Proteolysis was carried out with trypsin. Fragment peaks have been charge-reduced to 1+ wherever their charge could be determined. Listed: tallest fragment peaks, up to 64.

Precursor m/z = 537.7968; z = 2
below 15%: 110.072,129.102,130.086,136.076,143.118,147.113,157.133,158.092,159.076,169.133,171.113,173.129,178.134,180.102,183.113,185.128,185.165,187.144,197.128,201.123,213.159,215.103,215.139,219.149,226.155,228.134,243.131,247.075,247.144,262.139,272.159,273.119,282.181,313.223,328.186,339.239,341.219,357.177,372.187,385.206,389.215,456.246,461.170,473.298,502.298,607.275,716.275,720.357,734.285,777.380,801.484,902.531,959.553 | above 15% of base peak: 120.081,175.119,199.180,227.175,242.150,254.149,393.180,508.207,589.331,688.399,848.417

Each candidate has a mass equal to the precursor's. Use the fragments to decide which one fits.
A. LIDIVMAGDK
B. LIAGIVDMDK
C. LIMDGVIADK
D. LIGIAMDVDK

B - LIAGIVDMDK.

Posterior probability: 99%
Ion assignments:
m/z 199.18: a2
m/z 848.42: y8
m/z 227.18: b2
m/z 508.21: y4
m/z 242.15: IAG internal
m/z 393.18: y3
m/z 147.11: y1
m/z 607.28: y5
m/z 262.14: y2
m/z 129.10: y1-H2O
m/z 777.38: y7
m/z 171.11: GI internal
m/z 157.13: IA-CO internal
m/z 130.09: y1-NH3
m/z 143.12: GI-CO internal
m/z 185.17: IV-CO internal
m/z 341.22: AGIV internal
m/z 461.17: VDMD internal
m/z 213.16: IV internal
m/z 215.10: VD internal
m/z 185.13: IA internal
m/z 720.36: y6
m/z 328.19: IVD internal
m/z 247.08: DM internal
m/z 385.21: GIVD internal